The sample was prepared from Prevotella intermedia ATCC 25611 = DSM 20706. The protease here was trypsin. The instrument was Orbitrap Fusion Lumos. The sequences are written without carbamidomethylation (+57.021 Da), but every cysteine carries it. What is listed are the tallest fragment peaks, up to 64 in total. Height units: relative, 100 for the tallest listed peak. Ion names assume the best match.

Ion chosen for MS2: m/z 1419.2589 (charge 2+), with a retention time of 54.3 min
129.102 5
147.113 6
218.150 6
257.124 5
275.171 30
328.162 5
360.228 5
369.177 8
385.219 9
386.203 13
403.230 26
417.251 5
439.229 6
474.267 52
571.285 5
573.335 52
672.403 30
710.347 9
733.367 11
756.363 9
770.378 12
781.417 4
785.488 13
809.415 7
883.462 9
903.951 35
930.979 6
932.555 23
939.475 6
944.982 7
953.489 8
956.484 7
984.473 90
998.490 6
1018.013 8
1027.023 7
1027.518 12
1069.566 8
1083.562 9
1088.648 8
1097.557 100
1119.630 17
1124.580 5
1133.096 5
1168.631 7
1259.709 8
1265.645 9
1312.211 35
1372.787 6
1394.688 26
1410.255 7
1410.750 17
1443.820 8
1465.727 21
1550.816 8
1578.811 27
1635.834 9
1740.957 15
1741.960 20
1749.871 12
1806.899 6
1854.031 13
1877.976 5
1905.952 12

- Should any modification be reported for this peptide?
  No modification to report.

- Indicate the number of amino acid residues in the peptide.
  The peptide has 28 residues.

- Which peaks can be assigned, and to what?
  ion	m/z
y1	147.113
y2	218.150
y3	275.171
y4	403.230
y5	474.267
y6	573.335
y7	672.403
y8	785.488
y9	932.555
y11	1088.648
y13	1259.709
y14	1372.787
y15	1443.820
y18	1740.957
y19	1854.031
y22++	1119.630
y26++	1312.211
b7	756.363
b9	984.473
b10	1097.557
b12	1265.645
b13	1394.688
b14	1465.727
b14++	733.367
b15	1578.811
b16	1635.834
b17	1749.871
b18	1806.899
b18++	903.951
b19	1905.952
b19++	953.489
b20++	1027.023
b21++	1083.562
b22++	1133.096
y1-H2O	129.102
y4-H2O	385.219
y4-NH3	386.203
y23-NH3++	1168.631
b16-H2O++	809.415
b20-H2O++	1018.013
b22-NH3++	1124.580
a9	956.484
a10	1069.566
a15	1550.816
a19	1877.976
prec-H2O++	1410.255
prec-NH3++	1410.750
int. AQG	257.124
int. GNGV	328.162
int. VFI	360.228
int. PAEA	369.177
int. GVFI	417.251
b20++ isotope	1027.518
y18 isotope	1741.960

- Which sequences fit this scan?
    VDAQADRIDIPAEALGNGVFIVVAQGAK, 99%

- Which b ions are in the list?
  b7, b9, b10, b12, b13, b14, b15, b16, b17, b18, b19, b20, b21 and b22.

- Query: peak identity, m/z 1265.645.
  The ion at m/z 1265.645 is b12, corresponding to the first 12 residues (VDAQADRIDIPA), charge 1+.

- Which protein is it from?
  Uncharacterized protein (PIOMA14_I_1943, A0A0S3ULU7), residues 380 to 407 (not unique: other genes encoding it, 4).

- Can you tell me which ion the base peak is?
  The peak at m/z 1097.557 belongs to b10, i.e. the first 10 residues (VDAQADRIDI), charge 1+.